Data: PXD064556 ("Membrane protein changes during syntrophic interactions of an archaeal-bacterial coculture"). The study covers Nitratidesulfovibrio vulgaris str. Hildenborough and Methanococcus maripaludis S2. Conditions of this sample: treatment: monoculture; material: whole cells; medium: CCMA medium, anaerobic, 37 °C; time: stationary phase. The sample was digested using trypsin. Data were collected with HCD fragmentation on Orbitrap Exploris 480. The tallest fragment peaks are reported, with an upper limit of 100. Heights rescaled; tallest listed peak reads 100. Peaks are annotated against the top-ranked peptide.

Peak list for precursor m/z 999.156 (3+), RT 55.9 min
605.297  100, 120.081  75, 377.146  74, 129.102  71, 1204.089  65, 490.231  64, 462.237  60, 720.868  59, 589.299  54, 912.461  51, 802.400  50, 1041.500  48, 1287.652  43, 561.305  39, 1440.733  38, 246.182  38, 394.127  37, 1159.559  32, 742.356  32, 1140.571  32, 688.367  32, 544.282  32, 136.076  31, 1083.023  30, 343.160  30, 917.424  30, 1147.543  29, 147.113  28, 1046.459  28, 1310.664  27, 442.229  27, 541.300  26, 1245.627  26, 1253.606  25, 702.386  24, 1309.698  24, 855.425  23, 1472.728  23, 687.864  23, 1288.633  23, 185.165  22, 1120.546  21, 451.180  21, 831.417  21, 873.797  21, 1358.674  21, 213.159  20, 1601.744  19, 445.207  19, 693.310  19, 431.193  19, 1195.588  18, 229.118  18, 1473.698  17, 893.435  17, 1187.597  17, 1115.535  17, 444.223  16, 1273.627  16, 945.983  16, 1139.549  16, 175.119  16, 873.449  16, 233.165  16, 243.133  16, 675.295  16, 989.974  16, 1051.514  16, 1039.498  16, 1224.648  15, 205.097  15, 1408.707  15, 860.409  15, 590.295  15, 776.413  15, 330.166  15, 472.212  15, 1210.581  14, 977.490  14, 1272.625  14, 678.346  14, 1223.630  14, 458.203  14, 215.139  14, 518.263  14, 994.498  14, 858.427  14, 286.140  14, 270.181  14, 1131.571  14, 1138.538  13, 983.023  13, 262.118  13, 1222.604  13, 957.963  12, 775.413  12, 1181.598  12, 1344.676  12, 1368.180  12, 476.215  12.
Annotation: [(147.113, "y(1)"), (246.182, "y(2)"), (605.297, "y(5)"), (742.356, "y(6)"), (855.425, "y(7)"), (912.461, "y(8)"), (1041.500, "y(9)"), (1140.571, "y(10)"), (1287.652, "y(11)"), (1358.674, "y(12)"), (1472.728, "y(13)"), (1601.744, "y(14)"), (893.435, "y(16)^2+"), (957.963, "y(17)^2+"), (1039.498, "y(18)^2+"), (1083.023, "y(19)^2+"), (1147.543, "y(20)^2+"), (1204.089, "y(21)^2+"), (1253.606, "y(22)^2+"), (205.097, "b(2)"), (262.118, "b(3)"), (377.146, "b(4)"), (490.231, "b(5)"), (589.299, "b(6)"), (702.386, "b(7)"), (831.417, "b(8)"), (1210.581, "b(11)"), (129.102, "y(1)-18"), (541.300, "y(5)-64"), (1115.535, "y(20)-64^2+"), (1138.538, "y(20)-18^2+"), (1195.588, "y(21)-17^2+"), (472.212, "b(5)-18"), (462.237, "a(5)"), (561.305, "a(6)"), (185.165, "int. LV-28"), (213.159, "int. LV"), (215.139, "int. LE-28"), (229.118, "int. DL"), (243.133, "int. LE"), (286.140, "int. GDL"), (330.166, "int. LES"), (343.160, "int. GGDL"), (451.180, "int. SYEA"), (120.081, "imm F"), (136.076, "imm Y")]
Likeliest peptide: FGGDLVLESYEALENAFVEGLHPM(ox)DVK
Estimated confidence: confident
PTMs: oxidation on M24
Backbone bonds with an ion: 22 of 26
From protein: Tyrosine--tRNA ligase (tyrS, Q6M0K7)
Taxon: Methanococcus maripaludis
Measured neutral mass: 2994.446 Da
Order not shown by the fragments: F1-G2, A12-L13, P23-D25